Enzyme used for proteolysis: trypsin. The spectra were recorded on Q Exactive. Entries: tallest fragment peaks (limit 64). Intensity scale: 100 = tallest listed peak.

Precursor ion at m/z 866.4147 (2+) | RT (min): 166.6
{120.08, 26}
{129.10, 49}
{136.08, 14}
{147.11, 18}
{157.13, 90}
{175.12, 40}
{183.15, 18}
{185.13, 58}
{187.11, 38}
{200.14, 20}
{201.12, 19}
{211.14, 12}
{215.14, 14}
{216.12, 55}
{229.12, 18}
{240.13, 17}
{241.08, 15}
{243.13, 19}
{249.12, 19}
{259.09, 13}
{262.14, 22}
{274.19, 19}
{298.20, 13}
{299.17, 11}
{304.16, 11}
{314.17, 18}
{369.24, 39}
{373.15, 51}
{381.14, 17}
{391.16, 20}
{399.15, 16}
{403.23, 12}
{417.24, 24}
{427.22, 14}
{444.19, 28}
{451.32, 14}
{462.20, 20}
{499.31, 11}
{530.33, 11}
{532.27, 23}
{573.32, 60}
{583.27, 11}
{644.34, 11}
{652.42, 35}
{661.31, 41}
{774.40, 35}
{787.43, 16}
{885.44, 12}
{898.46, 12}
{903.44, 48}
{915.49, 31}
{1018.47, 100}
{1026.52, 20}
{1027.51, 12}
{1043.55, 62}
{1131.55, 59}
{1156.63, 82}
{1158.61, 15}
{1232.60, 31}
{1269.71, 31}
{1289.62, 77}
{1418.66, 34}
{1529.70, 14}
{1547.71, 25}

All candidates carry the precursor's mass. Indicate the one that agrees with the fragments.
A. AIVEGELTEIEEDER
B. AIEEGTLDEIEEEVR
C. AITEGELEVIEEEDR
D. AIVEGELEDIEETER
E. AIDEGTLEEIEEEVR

AIEEGTLDEIEEEVR, choice B. The b and y ions that match come to 4 for A, 15 for B, 5 for C, 4 for D and 9 for E.

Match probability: 99%
Fragment ions:
- 1018.47: y8
- 157.13: a2
- 1289.62: y11
- 1131.55: y9
- 185.13: b2
- 903.44: y7
- 661.31: y5
- 175.12: y1
- 774.40: y6
- 1418.66: y12
- 1232.60: y10
- 1547.71: y13
- 532.27: y4
- 274.19: y2
- 201.12: int. LD-CO
- 243.13: int. IE
- 314.17: b3
- 229.12: int. LD
- 241.08: int. EE-H2O
- 215.14: int. TL
- 1529.70: y13-H2O
- 259.09: int. EE
- 403.23: y3
- 885.44: y7-H2O
- 583.27: b6-H2O
Probable co-eluting peptide: EFNALLQQQEILER (2+), giving y2 304.16, b3 391.16, y3 417.24, b4 462.20, y4 530.33, y6 787.43, y7 915.49, y8 1043.55, y9 1156.63, y10 1269.71